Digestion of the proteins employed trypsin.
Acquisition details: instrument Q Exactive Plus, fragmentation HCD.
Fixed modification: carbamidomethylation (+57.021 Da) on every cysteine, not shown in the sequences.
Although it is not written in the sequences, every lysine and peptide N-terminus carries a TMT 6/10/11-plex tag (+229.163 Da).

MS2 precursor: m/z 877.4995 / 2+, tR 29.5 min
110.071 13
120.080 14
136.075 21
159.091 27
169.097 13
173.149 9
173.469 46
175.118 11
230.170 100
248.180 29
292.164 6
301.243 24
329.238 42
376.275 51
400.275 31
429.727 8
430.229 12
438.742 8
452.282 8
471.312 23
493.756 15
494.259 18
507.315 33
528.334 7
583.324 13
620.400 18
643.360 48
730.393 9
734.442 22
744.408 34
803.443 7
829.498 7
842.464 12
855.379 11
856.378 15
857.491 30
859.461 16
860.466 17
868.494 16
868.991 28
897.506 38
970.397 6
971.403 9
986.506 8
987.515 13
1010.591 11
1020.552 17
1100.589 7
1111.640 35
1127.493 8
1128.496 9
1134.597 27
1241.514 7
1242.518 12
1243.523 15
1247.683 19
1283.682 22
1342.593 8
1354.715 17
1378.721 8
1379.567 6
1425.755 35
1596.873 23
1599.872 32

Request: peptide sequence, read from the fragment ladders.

In neutral form, the 2+ precursor at m/z 877.4995 has a mass of 1752.984 Da.

y ions read from the C-terminal end; the starting point is water plus a proton (19.018):
y1 376.275: +357.257 = K(+229.16)
y2 507.315: +131.040 = M
y3 620.400: +113.085 = L/I
y4 734.442: +114.042 = N
y5 897.506: +163.064 = Y
y6 1010.591: +113.085 = L/I
y7 1111.640: +101.049 = T
y9 1283.682: +172.042 = a gap, perhaps D + G
y10 1354.715: +71.033 = A
y11 1425.755: +71.040 = A
Step from the final y ion to the whole peptide (MH+): 328.24 = V with the terminal +229.16

The b-ion series, read from the N-terminus, with a start of 1.007 (one proton):
b1 329.238: +328.231 = V with the terminal +229.16
b2 400.275: +71.037 = A
b3 471.312: +71.037 = A
b4 528.334: +57.022 = G
b5 643.360: +115.026 = D
b6 744.408: +101.048 = T
b7 857.491: +113.083 = L/I
b8 1020.552: +163.061 = Y
b9 1134.597: +114.045 = N
b10 1247.683: +113.086 = L/I
b11 1378.721: +131.038 = M
Spacing between the final b ion and MH+ minus water: 357.26 = K(+229.16)

Match = VAAGDTIYNLMK, mass (calc.) = 1752.985 Da. The steps do not tell L from I, so the letters chosen there are not shown by the ladders.

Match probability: 99%
Peak identities: imm. Y = 136.075 | intact tag = 230.170 | a1 = 301.243 | b1 = 329.238 | y1 = 376.275 | b2 = 400.275 | b3 = 471.312 | y2 = 507.315 | b4 = 528.334 | y3 = 620.400 | b5 = 643.360 | y4 = 734.442 | b6 = 744.408 | a7 = 829.498 | b7 = 857.491 | precursor-H2O 2+ = 868.494 | precursor-NH3 2+ = 868.991 | y5 = 897.506 | y6 = 1010.591 | b8 = 1020.552 | y7 = 1111.640 | b9 = 1134.597 | b10 = 1247.683 | y9 = 1283.682 | y10 = 1354.715 | b11 = 1378.721 | y11 = 1425.755